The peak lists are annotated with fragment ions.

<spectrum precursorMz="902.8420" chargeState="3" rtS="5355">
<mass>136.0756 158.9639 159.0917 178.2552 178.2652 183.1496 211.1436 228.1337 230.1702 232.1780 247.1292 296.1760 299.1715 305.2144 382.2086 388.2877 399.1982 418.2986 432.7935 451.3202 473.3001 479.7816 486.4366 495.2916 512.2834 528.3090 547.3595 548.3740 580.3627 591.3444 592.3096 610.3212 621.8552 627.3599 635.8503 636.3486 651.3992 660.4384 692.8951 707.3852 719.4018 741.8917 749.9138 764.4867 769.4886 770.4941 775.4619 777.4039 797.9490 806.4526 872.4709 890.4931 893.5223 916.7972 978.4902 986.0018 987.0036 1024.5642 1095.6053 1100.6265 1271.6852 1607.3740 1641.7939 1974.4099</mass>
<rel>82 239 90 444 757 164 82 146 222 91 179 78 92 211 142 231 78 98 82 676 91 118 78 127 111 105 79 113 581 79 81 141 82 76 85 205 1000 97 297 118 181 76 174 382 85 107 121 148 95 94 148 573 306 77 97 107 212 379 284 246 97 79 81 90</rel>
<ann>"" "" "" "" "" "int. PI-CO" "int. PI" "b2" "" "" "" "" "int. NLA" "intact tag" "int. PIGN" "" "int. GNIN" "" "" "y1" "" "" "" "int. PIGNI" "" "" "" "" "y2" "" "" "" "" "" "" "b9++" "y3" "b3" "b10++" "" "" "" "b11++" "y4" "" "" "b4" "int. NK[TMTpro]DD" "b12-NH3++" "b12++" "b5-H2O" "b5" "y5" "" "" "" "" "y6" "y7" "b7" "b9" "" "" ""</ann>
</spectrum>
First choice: LNK[TMTpro]DDPIGNINLAMEIAEK[TMTpro]
Probability correct: 99%
Bonds covered: 15 of 18
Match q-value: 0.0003
Taxon: Mus musculus
Precursor neutral mass: 2705.504 Da
Order not shown by the fragments: L1-N2, P6-I7, G8-N9

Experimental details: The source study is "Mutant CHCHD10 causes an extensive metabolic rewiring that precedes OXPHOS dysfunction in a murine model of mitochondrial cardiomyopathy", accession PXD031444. The sample is from Mus musculus. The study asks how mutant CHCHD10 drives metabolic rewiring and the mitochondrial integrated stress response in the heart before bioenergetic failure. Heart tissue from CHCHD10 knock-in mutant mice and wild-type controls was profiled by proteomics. The digesting enzyme was trypsin. Instrument and fragmentation method: Orbitrap Fusion Lumos, HCD.